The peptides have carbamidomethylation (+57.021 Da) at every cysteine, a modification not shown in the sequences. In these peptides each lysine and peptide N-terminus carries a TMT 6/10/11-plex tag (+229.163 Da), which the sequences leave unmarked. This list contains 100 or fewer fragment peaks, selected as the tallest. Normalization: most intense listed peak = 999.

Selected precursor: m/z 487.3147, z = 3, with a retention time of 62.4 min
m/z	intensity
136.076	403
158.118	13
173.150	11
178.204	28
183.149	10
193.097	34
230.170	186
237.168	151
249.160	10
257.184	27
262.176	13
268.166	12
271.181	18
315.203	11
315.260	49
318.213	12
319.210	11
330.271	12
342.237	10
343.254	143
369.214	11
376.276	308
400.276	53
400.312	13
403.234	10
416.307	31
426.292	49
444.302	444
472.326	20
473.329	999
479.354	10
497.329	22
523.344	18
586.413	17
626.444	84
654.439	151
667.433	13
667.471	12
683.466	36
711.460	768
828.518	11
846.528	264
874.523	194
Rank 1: LTPIGYIPK (0.99)
Chemical formula: C65[13C]8H120N12[15N]2O16 | Intensity explained: 92% | Protein: Phosphoenolpyruvate carboxykinase, cytosolic [GTP] (Pck1, Q9Z2V4) | Position in protein: 552-560 | Taxon: Mus musculus | Stretches of unproven order: P3-I4
Labelled peaks: y1 (376.276), y2 (473.329), y2^2+ (237.168), y3 (586.413), b1 (343.254), b2 (444.302), b4 (654.439), b5 (711.460), b6 (874.523), b2-H2O (426.292), b3-H2O (523.344), a1 (315.260), a2 (416.307), a4 (626.444), a5 (683.466), a6 (846.528), int(PIG) (268.166), int(TPIG) (369.214), immonium Y (136.076), cleaved tag (230.170)

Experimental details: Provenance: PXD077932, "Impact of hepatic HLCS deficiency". The sample originates from Mus musculus. Experimental condition: run type: fraction series; material: liver; genotype: Hlcs floxed; time: 24 h fasted; tmt mix: eGFP-injected control and iCre-injected Hlcs liver knockout; fraction: 12. Enzyme: trypsin. Recorded with HCD fragmentation (instrument: Orbitrap Fusion Lumos).